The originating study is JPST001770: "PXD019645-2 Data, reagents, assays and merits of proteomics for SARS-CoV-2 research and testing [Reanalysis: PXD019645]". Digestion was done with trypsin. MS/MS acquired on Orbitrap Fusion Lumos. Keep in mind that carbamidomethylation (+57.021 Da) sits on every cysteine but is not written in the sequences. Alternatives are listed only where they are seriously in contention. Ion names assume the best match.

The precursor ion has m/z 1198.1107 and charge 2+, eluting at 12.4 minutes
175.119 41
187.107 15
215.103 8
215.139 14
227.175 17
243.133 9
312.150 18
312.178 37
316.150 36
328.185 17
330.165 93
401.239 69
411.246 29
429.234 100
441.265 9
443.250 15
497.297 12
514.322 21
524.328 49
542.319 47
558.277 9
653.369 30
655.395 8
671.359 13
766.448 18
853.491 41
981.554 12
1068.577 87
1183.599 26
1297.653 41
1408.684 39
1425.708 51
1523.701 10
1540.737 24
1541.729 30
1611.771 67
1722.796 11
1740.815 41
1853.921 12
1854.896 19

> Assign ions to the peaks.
{"b4": 429.234, "b3": 330.165, "y9": 1068.577, "a4": 401.239, "y14": 1611.771, "y12": 1425.708, "y4": 524.328, "b5": 542.319, "y7": 853.491, "y1": 175.119, "y11": 1297.653, "y15": 1740.815, "y12-NH3": 1408.684, "y2": 312.178, "internal TDV": 316.150, "y13 iso1": 1541.729, "y5": 653.369, "y3": 411.246, "y10": 1183.599, "y13": 1540.737, "a5": 514.322, "y6": 766.448, "internal DVI": 328.185, "internal IL": 227.175, "internal SLEL": 443.250, "internal DV-CO": 187.107, "b2": 215.139, "y8": 981.554, "y15-H2O": 1722.796, "y13-NH3": 1523.701, "internal LE": 243.133, "b6": 655.395, "internal DV": 215.103}

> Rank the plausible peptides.
LTDVILEADQNDSQSLELVHR, 0.99

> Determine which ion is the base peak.
For m/z 429.234, the assignment is b4: the first 4 residues (LTDV), charge 1+.

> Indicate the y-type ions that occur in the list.
y1, y2, y3, y4, y5, y6, y7, y8, y9, y10, y11, y12, y13, y14 and y15.

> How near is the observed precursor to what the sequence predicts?
Calculated m/z 1198.1086 implies an error of +1.7 ppm.